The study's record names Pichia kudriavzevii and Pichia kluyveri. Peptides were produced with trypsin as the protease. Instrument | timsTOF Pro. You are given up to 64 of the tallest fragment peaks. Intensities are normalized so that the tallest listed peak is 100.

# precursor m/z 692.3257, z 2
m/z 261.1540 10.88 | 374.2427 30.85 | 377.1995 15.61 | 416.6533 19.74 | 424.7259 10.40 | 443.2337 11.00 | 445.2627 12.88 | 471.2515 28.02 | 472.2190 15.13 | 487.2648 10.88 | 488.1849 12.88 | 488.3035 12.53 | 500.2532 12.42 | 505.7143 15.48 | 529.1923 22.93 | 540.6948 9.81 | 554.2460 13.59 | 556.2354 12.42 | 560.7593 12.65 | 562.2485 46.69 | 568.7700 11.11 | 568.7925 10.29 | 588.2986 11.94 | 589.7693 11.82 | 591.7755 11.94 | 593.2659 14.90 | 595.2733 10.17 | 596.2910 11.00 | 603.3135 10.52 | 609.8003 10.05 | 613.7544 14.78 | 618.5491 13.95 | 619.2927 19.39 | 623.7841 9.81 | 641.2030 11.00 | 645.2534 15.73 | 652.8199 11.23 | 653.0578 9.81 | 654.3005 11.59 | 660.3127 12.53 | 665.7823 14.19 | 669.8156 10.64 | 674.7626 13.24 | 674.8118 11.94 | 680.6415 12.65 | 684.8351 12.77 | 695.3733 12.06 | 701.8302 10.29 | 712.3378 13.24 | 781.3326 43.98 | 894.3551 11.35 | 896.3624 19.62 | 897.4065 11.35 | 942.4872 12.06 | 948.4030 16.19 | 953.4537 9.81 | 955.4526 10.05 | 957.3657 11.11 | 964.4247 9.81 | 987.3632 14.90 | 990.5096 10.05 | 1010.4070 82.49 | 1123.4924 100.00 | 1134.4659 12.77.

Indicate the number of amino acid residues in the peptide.
Peptide length = 12 residues.

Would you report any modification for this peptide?
Yes, modified as follows: oxidation on M8.

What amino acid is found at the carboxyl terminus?
K = lysine.

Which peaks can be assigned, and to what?
mz,ion
377.1995,y3 +TEK
595.2733,y5 +M[Oxidation]A
781.3326,y7 +DA
896.3624,y8 +D
1010.4070,y9 +N
1123.4924,y10 +L
562.2485,y10 2+
374.2427,b3 +FLL
603.3135,b5 +ND

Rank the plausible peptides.
FLLNDDAM[Oxidation]ATEK, 99%

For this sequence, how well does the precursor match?
By calculation the m/z is 692.3267, which means an error of -1.4 ppm.

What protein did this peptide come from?
Transaldolase (DAPK24_023870, A0AAV5R3E3, Pichia kluyveri), residues 287 to 298.